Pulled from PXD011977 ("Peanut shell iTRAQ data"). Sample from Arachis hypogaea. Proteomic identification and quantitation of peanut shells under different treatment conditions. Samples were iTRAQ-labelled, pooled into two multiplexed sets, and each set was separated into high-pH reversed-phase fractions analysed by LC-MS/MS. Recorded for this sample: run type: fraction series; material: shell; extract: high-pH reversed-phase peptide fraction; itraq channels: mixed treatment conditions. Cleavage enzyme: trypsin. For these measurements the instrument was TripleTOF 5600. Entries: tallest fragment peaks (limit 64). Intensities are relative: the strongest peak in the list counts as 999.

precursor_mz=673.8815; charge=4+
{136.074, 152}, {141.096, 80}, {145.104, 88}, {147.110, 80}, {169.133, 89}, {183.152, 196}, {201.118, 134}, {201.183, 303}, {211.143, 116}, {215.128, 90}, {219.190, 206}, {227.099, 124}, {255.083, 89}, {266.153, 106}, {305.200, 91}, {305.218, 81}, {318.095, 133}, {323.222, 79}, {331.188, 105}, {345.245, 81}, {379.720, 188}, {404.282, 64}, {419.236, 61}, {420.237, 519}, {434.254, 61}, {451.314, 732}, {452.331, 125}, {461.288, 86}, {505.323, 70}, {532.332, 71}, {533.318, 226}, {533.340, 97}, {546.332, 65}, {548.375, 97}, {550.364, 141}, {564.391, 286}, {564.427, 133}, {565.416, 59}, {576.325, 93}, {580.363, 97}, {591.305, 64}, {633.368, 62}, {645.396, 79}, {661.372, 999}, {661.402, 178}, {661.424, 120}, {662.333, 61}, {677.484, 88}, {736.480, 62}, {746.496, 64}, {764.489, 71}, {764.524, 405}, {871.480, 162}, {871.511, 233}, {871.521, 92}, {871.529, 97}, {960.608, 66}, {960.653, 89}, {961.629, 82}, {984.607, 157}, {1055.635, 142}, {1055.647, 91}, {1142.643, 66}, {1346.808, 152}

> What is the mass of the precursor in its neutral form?
It comes to 2691.497 Da, via (m/z − 1.00728) × 4.

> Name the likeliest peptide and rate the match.
[iTRAQ8plex]-DIQPLIASSSVSDDPVSILK[iTRAQ8plex]
Est. probability: 0.99
Competing matches: none close

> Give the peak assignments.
{"420.237": "b1+", "451.314": "y1+", "505.323": "a2+", "533.318": "b2+", "661.372": "b3+", "677.484": "y3+", "746.496": "y4-H2O+", "764.524": "y4+", "871.521": "b5+", "960.653": "y6+", "984.607": "b6+", "1055.635": "b7+"}

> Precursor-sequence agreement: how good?
Against the calculated m/z of 673.8862, the error is -6.9 ppm.

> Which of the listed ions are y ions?
y1, y3, y4 and y6.

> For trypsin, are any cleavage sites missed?
No missed sites.

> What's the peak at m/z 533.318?
Peak at m/z 533.318, assigned b2+: the first 2 residues (DI), charge 1+.